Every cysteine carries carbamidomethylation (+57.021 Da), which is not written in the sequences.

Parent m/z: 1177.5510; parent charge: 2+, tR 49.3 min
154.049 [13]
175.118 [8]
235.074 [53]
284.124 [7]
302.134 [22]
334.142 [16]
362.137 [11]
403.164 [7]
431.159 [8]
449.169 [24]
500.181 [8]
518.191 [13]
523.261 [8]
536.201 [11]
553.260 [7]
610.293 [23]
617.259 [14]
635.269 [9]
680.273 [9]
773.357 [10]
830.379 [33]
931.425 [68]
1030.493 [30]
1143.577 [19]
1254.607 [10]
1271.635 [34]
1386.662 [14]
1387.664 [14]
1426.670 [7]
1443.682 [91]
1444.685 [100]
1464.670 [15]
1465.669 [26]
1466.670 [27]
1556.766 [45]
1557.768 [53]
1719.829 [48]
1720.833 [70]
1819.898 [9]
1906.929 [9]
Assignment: SM(+15.99)VDSVYLGDQLVTGYSNFSR (0.99)
Formula: C102H156N26O36S | Precursor error: -0.9 ppm | Share of listed intensity explained: 87% | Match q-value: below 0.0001 | Measured neutral mass: 2353.087 Da
Identified fragments: 175.12 [y1] | 235.07 [b2] | 284.12 [int VDS-18] | 302.13 [int VDS] | 334.14 [b3] | 362.14 [int M(+15.99)VD] | 431.16 [b4-18] | 449.17 [b4] | 518.19 [b5-18] | 523.26 [y4] | 536.20 [b5] | 610.29 [y5] | 617.26 [b6-18] | 635.27 [b6] | 773.36 [y6] | 830.38 [y7] | 931.43 [y8] | 1030.49 [y9] | 1143.58 [y10] | 1254.61 [y11-17] | 1271.64 [y11] | 1386.66 [y12] | 1387.66 [y12+i] | 1426.67 [y13-17] | 1443.68 [y13] | 1444.69 [y13+i] | 1556.77 [y14] | 1557.77 [y14+i] | 1719.83 [y15] | 1720.83 [y15+i]

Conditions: Origin (species): Prevotella intermedia ATCC 25611 = DSM 20706. Experimental condition: strain: ATCC 25611. Proteins were proteolysed with trypsin. Measured on Orbitrap Fusion Lumos.